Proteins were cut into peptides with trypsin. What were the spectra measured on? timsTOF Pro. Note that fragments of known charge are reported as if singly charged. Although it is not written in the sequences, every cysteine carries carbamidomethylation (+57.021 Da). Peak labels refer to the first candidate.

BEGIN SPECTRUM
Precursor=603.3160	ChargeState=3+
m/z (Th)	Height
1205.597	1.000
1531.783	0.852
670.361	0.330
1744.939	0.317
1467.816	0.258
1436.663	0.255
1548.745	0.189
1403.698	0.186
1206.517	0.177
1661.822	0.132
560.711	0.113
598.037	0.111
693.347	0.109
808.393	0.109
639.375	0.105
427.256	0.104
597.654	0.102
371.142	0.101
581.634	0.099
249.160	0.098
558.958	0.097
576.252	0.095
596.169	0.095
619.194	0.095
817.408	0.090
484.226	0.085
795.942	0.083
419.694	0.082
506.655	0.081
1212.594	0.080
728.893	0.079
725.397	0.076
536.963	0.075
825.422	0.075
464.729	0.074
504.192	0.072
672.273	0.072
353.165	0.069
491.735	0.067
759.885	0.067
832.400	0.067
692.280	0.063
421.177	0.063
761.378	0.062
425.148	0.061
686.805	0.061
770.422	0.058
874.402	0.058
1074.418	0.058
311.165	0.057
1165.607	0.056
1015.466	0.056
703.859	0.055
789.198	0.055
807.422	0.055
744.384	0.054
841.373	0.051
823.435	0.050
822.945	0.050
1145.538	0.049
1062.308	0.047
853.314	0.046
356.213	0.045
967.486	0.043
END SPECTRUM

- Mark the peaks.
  [(249.160, "a2"), (356.213, "int ELL"), (464.729, "y7++"), (597.654, "p-NH3+++"), (639.375, "y5"), (693.347, "y11-H2O++"), (822.945, "y13++"), (1015.466, "y8"), (1403.698, "y11"), (1531.783, "y12"), (1548.745, "b12"), (1661.822, "b13")]

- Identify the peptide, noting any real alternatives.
  YLKKM(ox)LSCEHELLK
Conf.: 95%
Other contenders: n/a

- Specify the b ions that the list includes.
  b12 and b13.

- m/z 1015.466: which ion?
  Identity of m/z 1015.466: y8 - the last 8 residues (SCEHELLK), charge 1+.

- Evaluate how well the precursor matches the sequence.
  The theoretical m/z is 603.3197, which gives an error of -6.1 ppm.

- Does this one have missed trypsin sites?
  The count is 2, after K3 and K4.